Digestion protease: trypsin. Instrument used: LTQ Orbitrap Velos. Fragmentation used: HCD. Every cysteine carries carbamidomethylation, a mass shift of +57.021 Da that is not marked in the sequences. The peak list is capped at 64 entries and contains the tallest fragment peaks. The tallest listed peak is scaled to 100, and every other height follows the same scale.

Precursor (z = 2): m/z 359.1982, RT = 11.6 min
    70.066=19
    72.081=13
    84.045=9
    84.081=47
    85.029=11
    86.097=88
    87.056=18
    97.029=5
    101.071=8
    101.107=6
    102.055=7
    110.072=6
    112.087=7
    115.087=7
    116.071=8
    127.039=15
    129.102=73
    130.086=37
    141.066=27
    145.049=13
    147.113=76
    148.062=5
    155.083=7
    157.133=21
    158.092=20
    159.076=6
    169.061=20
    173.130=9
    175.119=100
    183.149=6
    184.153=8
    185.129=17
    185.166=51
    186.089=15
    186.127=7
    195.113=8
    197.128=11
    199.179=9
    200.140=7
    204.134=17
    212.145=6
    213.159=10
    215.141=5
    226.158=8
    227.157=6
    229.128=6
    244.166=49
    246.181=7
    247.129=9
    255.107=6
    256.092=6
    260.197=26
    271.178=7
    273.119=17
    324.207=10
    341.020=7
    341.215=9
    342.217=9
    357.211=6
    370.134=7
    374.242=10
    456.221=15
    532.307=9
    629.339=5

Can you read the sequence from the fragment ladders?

Precursor record: m/z 359.1982 | charge 2+ | neutral mass 716.382 Da.

The y series is read from the C-terminus and starts from water plus a proton (19.018):
y1 147.113: +128.095 = K
y2 260.197: +113.084 = L/I
y3 374.242: +114.045 = N
y5 532.307: +158.065 = tentatively A + S, or G + T, order unknown
Between the last y ion and the whole peptide (MH+): 185.08 = tentatively A + N, or G + Q, order unknown

b ions, from the N-terminus, starting at a proton (1.007):
b2 186.089: +185.082 = tentatively A + N, or G + Q, order unknown
b3 273.119: +87.030 = S

b 273.119 plus y 374.242 differs from the neutral mass plus two protons by 71.04 = A

From these steps alone: {185.082}SANLK. Each L may be isoleucine.

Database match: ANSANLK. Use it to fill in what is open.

AN weighs 185.080, for the gap of 185.082.
The peptide's calculated mass is 716.382 Da.

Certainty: 95%
Labelled peaks:
| m/z | ion |
|---|---|
| 86.097 | imm. L/I |
| 147.113 | y1 |
| 129.102 | y1-H2O |
| 84.081 | imm. K-NH3 |
| 130.086 | y1-NH3 |
| 260.197 | y2 |
| 158.092 | a2 |
| 169.061 | b2-NH3 |
| 87.056 | imm. N |
| 273.119 | b3 |
| 186.089 | b2 |
| 374.242 | y3 |
| 532.307 | y5 |
| 256.092 | b3-NH3 |
| 255.107 | b3-H2O |
| 357.211 | y3-NH3 |
| 101.107 | imm. K |